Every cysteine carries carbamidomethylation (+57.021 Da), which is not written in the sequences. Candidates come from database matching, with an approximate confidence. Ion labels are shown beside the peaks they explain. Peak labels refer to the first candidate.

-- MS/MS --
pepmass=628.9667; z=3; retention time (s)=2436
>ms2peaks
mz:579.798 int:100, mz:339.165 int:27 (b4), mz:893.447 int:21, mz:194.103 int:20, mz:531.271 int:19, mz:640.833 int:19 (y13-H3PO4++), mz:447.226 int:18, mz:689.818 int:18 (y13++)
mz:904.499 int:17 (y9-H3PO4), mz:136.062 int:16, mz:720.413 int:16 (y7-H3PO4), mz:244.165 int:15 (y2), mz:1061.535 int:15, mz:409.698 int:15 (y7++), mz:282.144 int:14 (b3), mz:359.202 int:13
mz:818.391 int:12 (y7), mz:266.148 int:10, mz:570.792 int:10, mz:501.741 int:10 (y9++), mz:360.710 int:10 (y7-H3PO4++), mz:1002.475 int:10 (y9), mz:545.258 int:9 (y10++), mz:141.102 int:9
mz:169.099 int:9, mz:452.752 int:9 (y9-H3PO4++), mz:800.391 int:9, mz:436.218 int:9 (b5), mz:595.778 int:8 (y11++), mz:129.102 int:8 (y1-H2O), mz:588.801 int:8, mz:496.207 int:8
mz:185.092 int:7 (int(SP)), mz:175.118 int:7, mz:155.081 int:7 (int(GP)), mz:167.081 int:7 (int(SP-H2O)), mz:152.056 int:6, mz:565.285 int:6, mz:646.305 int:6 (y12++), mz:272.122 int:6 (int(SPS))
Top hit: [Gln->pyro-Glu]-QGLGPASTTSPSPGPRS[Phospho]PK [high, 99%]
Monoisotopic mass: 1883.8779 Da
Precursor error: +0.2 ppm
Backbone bonds with an ion: 10 of 18
Protein's organism: Homo sapiens
Residues whose order the peaks leave open: Q1-L3, P11-S12, P13-S17, P18-K19

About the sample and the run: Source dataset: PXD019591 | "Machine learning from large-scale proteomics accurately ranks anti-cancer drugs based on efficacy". Material from Homo sapiens was analysed. Experimental condition: material: cancer cell line. Digestion of the proteins employed trypsin. The spectra were recorded on Q Exactive Plus.